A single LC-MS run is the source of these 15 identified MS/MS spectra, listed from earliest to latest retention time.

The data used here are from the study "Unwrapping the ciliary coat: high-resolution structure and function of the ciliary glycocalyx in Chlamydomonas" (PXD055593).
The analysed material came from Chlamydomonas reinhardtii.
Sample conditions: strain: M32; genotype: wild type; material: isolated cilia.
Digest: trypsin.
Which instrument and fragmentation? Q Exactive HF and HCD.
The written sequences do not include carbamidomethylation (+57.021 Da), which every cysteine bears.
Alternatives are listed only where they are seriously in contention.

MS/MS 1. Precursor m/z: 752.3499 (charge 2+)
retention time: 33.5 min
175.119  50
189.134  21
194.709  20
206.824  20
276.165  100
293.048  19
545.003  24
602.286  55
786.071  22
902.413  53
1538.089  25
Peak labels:
- 175.119: y1
- 276.165: y2
- 602.286: y5
- 902.413: b8
Call: NYRPAANDPNDTR
Certainty: strong
Not ruled out: none in contention
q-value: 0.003
Precursor neutral mass: 1502.685 Da
Residues whose order the peaks leave open: N1-D8, P9-D11

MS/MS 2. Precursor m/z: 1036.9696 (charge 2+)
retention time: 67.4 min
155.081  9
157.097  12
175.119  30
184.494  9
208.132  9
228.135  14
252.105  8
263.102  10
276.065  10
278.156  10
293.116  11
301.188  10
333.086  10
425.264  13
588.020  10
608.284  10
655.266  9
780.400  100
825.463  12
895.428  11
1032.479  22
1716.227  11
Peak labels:
- 157.097: b2
- 175.119: y1
- 228.135: b3
- 293.116: int EY
- 425.264: y3
- 780.400: y6
- 895.428: y7
- 1032.479: y8
Call: GVATEYEYQHDPEELHR
Certainty: strong
Not ruled out: none in contention
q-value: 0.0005
From protein: Cilia-and flagella-associated protein 96 (CHLRE_03g146127v5, A8J2Y0)
Protein's organism: Chlamydomonas reinhardtii
Precursor neutral mass: 2071.925 Da
Residues whose order the peaks leave open: G1-V2, T4-Q9, P12-E14, L15-H16

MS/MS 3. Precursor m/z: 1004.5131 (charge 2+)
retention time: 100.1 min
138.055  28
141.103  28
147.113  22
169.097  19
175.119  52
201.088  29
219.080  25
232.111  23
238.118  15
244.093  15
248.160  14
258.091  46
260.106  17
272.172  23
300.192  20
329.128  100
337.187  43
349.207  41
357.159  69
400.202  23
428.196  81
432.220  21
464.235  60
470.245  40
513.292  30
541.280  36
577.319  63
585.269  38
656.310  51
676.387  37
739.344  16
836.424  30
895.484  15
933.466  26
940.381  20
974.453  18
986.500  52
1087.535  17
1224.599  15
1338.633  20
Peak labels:
- 175.119: y1
- 201.088: b2
- 432.220: y3
- 974.453: y8
- 1087.535: y9
- 1224.599: y10
- 1338.633: y11
Call: AEIDKLNHIINEADQER
Certainty: strong
Not ruled out: none in contention
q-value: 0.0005
From protein: Cilia- and flagella-associated protein 58 central coiled coil domain-containing protein (CHLRE_13g584400v5, A8HUA7)
Protein's organism: Chlamydomonas reinhardtii
Precursor neutral mass: 2007.012 Da
Residues whose order the peaks leave open: A1-E2, I3-L6, I10-D14, Q15-E16

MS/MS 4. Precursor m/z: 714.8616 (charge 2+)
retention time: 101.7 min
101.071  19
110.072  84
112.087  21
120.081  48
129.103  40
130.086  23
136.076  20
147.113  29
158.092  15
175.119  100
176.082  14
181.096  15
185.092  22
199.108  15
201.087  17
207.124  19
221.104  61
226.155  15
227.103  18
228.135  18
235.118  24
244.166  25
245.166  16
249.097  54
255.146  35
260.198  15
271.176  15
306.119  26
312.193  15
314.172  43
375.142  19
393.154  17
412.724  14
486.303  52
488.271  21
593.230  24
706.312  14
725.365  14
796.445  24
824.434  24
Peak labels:
- 101.071: imm. Q
- 110.072: imm. H
- 120.081: imm. F
- 129.103: y1-18
- 130.086: y1-17
- 147.113: y1
- 221.104: a2
- 249.097: b2
- 260.198: y2
- 306.119: b3
- 314.172: int AEL
- 375.142: b4-18
- 393.154: b4
- 593.230: b6
- 706.312: b7
Call: (pyro)-QHGSAELFNTTLK
Certainty: very strong
Not ruled out: none in contention
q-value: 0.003
From protein: Nephrocystin 3-like N-terminal domain-containing protein (CHLRE_01g039500v5, A0A2K3E799)
Protein's organism: Chlamydomonas reinhardtii
Precursor neutral mass: 1427.709 Da
Residues whose order the peaks leave open: Q1-H2, A5-E6, F8-T11

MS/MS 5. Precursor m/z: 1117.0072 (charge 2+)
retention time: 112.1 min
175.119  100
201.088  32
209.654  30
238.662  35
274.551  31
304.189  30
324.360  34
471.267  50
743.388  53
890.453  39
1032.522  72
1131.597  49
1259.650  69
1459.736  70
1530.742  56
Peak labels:
- 175.119: y1
- 201.088: int AE
- 471.267: y5
- 743.388: y9
- 890.453: y10
- 1032.522: y12
- 1131.597: y13
- 1259.650: y15
- 1459.736: y17
Call: ESGGEGDAAAEGAVAAFAGGSPAAGR
Certainty: strong
Not ruled out: none in contention
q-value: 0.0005
From protein: Uncharacterized protein (CHLRE_11g475600v5, A0A2K3D8B9)
Protein's organism: Chlamydomonas reinhardtii
Precursor neutral mass: 2232.000 Da
Residues whose order the peaks leave open: E1-A9, A10-E11, G12-A13, A18-S21, P22-G25

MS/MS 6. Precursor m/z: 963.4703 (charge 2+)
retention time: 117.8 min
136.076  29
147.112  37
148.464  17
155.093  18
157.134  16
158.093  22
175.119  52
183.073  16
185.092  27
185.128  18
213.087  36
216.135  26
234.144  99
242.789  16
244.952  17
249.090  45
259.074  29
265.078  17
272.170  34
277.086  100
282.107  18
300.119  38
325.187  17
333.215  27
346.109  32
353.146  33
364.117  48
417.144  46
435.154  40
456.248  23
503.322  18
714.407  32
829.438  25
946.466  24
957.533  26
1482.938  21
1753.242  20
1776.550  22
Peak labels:
- 147.112: y1
- 157.134: int AL-28
- 185.128: int AL
- 213.087: b2-64
- 216.135: y2-18
- 234.144: y2
- 249.090: a2
- 259.074: b2-18
- 277.086: b2
- 300.119: b3-64
- 333.215: y3
- 346.109: b3-18
- 364.117: b3
- 417.144: b4-18
- 435.154: b4
- 503.322: y5
- 829.438: y9-64
- 957.533: y10-64
Call: M(ox)ESALEDLKDAGM(ox)GLVSK
Certainty: strong
Not ruled out: none in contention
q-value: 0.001
From protein: Flagellar associated protein (CHLRE_14g614850v5, A0A2K3CXH6)
Protein's organism: Chlamydomonas reinhardtii
Precursor neutral mass: 1924.926 Da
Residues whose order the peaks leave open: M1-E2, L5-M13, G14-L15

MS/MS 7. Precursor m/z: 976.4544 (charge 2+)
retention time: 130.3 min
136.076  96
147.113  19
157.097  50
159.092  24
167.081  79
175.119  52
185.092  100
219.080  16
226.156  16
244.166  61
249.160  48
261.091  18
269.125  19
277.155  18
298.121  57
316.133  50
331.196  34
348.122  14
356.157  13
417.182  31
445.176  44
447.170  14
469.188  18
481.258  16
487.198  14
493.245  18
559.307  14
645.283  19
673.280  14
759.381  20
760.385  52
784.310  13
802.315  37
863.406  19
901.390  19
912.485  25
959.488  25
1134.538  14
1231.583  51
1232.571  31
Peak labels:
- 136.076: imm. Y
- 147.113: y1
- 159.092: imm. W
- 226.156: y2-18
- 244.166: y2
- 249.160: a2
- 269.125: int PGGG
- 277.155: b2
- 298.121: int PSM-18
- 316.133: int PSM
- 331.196: y3
- 348.122: int SME
- 356.157: int PGGGS
- 445.176: int PSME
- 447.170: int MWE
- 487.198: int PGGGSM
- 559.307: y5
- 1134.538: y11
- 1231.583: y12
Call: YLPSMEPGGGSMWEVSPK
Certainty: strong
Not ruled out: none in contention
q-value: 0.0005
From protein: Uncharacterized protein (CHLRE_08g375050v5, A8IZF3)
Protein's organism: Chlamydomonas reinhardtii
Precursor neutral mass: 1950.894 Da
Residues whose order the peaks leave open: Y1-L2, P3-E6, G8-W13, E14-V15

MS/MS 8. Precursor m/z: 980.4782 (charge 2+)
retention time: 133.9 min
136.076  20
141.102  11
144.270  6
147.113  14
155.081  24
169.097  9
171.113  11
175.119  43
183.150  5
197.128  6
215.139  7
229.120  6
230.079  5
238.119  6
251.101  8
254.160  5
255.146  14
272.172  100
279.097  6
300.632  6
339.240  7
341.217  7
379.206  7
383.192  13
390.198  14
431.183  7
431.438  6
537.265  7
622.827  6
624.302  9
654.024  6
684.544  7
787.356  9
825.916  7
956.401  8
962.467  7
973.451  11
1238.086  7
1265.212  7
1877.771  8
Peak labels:
- 136.076: imm. Y
- 147.113: y1
- 197.128: b2
- 390.198: y4
- 537.265: y5
- 624.302: y6
- 787.356: y7
- 973.451: y9
Call: VPGLDYDQVSVYSFGGEK
Certainty: strong
Not ruled out: none in contention
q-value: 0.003
From protein: Uncharacterized protein (CHLRE_03g143827v5, A0A2K3DV21)
Protein's organism: Chlamydomonas reinhardtii
Precursor neutral mass: 1958.942 Da
Residues whose order the peaks leave open: V1-P2, G3-V9, S10-V11, G15-E17

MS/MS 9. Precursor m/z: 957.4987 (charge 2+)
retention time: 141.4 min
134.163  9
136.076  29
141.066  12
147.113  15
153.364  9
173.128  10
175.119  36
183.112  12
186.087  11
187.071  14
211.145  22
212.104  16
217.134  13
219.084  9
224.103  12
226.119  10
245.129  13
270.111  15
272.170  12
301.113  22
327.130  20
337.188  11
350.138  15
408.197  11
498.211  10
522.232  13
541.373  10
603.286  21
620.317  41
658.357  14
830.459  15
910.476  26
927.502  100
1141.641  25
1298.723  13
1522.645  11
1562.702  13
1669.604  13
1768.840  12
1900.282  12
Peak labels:
- 175.119: y1
- 186.087: b3
- 187.071: int AD
- 211.145: int LP
- 301.113: b4
- 603.286: y5-17
- 620.317: y5
- 830.459: y7
- 910.476: y8-17
- 927.502: y8
- 1141.641: y10
Call: GGADASASGVTLPPIPSFNR
Certainty: strong
Not ruled out: none in contention
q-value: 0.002
From protein: Cilia- and flagella-associated protein 157 (CHLRE_08g358528v5, A0A2K3DG57)
Protein's organism: Chlamydomonas reinhardtii
Precursor neutral mass: 1912.983 Da
Residues whose order the peaks leave open: G1-A3, A5-V10, T11-L12, P14-I15, P16-N19

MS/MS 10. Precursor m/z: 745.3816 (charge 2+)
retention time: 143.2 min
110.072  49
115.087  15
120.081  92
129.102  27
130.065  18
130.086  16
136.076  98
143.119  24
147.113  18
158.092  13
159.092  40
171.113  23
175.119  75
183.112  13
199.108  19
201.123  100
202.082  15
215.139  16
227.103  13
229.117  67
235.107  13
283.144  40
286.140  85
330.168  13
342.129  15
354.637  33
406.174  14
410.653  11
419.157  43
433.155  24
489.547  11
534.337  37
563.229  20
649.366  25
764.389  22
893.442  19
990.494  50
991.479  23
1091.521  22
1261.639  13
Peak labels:
- 120.081: imm. F
- 143.119: int LG-28
- 158.092: y1-17
- 171.113: int LG
- 175.119: y1
- 199.108: int TP
- 201.123: a2
- 215.139: int LT
- 227.103: int PE
- 229.117: b2
- 286.140: b3
- 342.129: int PED
- 534.337: y4
- 649.366: y5
- 764.389: y6
- 893.442: y7
- 990.494: y8
- 1091.521: y9
- 1261.639: y11
Call: DLGLTPEDDFVLR
Certainty: very strong
Not ruled out: none in contention
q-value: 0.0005
Precursor neutral mass: 1488.749 Da
Residues whose order the peaks leave open: D1-L2, F10-L12

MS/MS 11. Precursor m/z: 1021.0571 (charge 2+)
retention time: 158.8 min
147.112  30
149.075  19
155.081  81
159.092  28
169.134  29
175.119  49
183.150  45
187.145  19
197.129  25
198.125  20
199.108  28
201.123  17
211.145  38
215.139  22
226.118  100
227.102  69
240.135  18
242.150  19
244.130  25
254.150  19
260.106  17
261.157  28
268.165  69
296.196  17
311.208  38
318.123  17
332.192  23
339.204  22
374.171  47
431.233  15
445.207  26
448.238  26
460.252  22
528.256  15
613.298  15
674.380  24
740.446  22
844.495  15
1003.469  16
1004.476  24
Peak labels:
- 147.112: y1
- 183.150: a2
- 211.145: b2
- 226.118: int PGA
- 244.130: y2-17
- 261.157: y2
- 268.165: b3
- 311.208: a4
- 332.192: y3
- 339.204: b4
- 374.171: int PEF
- 445.207: int APEF
- 460.252: y4
- 674.380: y6
- 844.495: y8
Call: LPGAPEFASVEVAVTLQANK
Certainty: strong
Not ruled out: none in contention
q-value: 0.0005
From protein: Uncharacterized protein (CHLRE_01g025400v5, A0A2K3E6E5)
Protein's organism: Chlamydomonas reinhardtii
Precursor neutral mass: 2040.100 Da
Residues whose order the peaks leave open: L1-P2, P5-V12, A13-V14, T15-L16

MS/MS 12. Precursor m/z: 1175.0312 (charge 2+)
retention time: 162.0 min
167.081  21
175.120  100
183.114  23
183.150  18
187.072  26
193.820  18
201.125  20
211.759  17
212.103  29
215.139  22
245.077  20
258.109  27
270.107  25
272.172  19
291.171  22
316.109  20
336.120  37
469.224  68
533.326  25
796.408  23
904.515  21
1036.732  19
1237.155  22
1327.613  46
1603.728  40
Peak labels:
- 175.120: y1
- 183.114: int TV-18
- 187.072: int DA
- 201.125: int TV
- 336.120: b3
- 469.224: y3
- 796.408: y6
- 1327.613: y11
- 1603.728: y13
Call: GYDATTHFETTVDDVLDMYR
Certainty: strong
Not ruled out: none in contention
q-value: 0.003
From protein: Guanosine nucleotide diphosphate dissociation inhibitor (CHLRE_09g388467v5, A8J146)
Protein's organism: Chlamydomonas reinhardtii
Precursor neutral mass: 2348.048 Da
Residues whose order the peaks leave open: G1-D3, A4-H7, F8-E9, T10-D14, V15-D17, M18-Y19

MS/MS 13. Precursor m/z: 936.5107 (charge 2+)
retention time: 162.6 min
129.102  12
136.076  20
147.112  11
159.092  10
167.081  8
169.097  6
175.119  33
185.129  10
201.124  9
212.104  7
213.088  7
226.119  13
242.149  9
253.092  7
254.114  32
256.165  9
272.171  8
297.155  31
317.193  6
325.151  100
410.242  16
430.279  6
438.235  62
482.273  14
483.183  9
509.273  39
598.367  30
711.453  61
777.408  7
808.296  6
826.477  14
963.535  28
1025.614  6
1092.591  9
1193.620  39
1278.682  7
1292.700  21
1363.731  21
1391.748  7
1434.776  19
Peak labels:
- 169.097: int PA
- 175.119: y1
- 185.129: int AL
- 201.124: int VT
- 226.119: a3
- 242.149: int AAV
- 253.092: int HD
- 254.114: b3
- 256.165: int AAL
- 297.155: a4
- 317.193: y3
- 325.151: b4
- 410.242: a5
- 430.279: y4
- 438.235: b5
- 482.273: y9^2
- 483.183: int TEHD
- 509.273: b6
- 598.367: y6
- 711.453: y7
- 826.477: y8
- 963.535: y9
- 1092.591: y10
- 1193.620: y11
- 1292.700: y12
- 1363.731: y13
- 1434.776: y14
Call: (pyro)-QAAALAAVTEHDLPALAAR
Certainty: very strong
Not ruled out: none in contention
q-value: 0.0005
From protein: Uncharacterized protein (CHLRE_07g325751v5, A0A2K3DJH0)
Protein's organism: Chlamydomonas reinhardtii
Precursor neutral mass: 1871.007 Da
Residues whose order the peaks leave open: Q1-A3, P14-A15

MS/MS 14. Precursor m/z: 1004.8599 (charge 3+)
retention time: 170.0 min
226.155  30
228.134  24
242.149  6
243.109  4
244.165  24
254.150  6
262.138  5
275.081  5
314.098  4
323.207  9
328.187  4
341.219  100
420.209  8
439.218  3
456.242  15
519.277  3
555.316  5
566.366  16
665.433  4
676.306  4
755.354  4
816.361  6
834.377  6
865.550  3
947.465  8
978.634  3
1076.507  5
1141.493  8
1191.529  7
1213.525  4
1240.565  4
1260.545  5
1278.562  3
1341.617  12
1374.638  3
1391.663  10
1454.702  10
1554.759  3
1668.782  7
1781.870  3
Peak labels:
- 226.155: y2-18
- 242.149: b3
- 244.165: y2
- 323.207: y3-18
- 341.219: y3
- 566.366: y5
- 665.433: y6
- 676.306: int PPFNGY
- 865.550: y8
- 978.634: y9
Call: AAVPPFNGYGTIEDSLQNCLSLVPKPPK
Certainty: strong
Not ruled out: none in contention
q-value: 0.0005
From protein: RIB72 protein (CHLRE_02g091700v5, Q8LKK4)
Protein's organism: Chlamydomonas reinhardtii
Precursor neutral mass: 3011.558 Da
Residues whose order the peaks leave open: A1-V3, P4-C19, S21-L22, P24-K25, P27-K28

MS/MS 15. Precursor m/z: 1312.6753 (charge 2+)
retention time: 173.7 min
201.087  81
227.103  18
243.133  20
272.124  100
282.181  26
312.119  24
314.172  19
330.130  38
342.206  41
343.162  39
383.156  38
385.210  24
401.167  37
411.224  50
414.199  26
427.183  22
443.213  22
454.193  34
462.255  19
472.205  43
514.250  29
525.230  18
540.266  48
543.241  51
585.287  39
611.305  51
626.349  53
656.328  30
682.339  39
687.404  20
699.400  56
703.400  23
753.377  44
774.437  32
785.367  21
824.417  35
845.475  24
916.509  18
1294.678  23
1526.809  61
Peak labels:
- 201.087: b2
- 243.133: int LE
- 272.124: b3
- 282.181: int AIP
- 312.119: int EAE-18
- 314.172: int ALE
- 330.130: int EAE
- 343.162: int AEAA
- 383.156: b4-18
- 385.210: int EAAL
- 401.167: b4
- 411.224: int EAIP
- 443.213: int ALEE
- 454.193: b5-18
- 462.255: y4
- 472.205: b5
- 525.230: b6-18
- 540.266: int PALEE
- 543.241: b6
- 611.305: int PALEEA
- 656.328: b7
- 703.400: y6
- 774.437: y7
- 785.367: b8
- 845.475: y8
- 916.509: y9
- 1526.809: y15
Call: AEAEAALEEAIPALEEAAAALQDLSK
Certainty: very strong
Not ruled out: none in contention
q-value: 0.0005
Precursor neutral mass: 2623.336 Da
Residues whose order the peaks leave open: A1-E2, E9-I11, P12-A17, L21-Q22, D23-K26